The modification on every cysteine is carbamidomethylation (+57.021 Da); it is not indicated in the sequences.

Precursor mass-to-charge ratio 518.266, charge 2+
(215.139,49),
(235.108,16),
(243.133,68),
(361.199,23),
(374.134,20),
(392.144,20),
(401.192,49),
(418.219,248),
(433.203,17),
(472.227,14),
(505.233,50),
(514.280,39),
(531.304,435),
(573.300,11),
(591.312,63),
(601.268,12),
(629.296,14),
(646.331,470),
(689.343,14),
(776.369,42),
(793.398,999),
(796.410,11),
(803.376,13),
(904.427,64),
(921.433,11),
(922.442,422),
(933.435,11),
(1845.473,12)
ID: LEFDLGWR, probability 99%
Theoretical neutral mass: 1034.5185 Da; Intensity explained: 93%; Bonds covered: 6 of 7; Residues whose order the peaks leave open: W7-R8
Ions assigned: [(793.398, "y6"), (646.331, "y5"), (531.304, "y4"), (922.442, "y7"), (418.219, "y3"), (243.133, "b2"), (904.427, "y7-H2O"), (505.233, "b4"), (401.192, "y3-NH3"), (215.139, "a2"), (776.369, "y6-NH3"), (514.280, "y4-NH3"), (361.199, "y2"), (392.144, "int(EFD)"), (374.134, "int(EFD-H2O)")]

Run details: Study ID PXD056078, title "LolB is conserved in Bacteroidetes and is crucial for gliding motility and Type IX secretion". Sample species: Flavobacterium johnsoniae. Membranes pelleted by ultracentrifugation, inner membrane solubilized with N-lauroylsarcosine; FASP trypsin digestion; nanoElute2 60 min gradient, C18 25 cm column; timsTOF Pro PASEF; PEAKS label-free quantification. Proteins were cut into peptides with trypsin. Recorded on timsTOF Pro.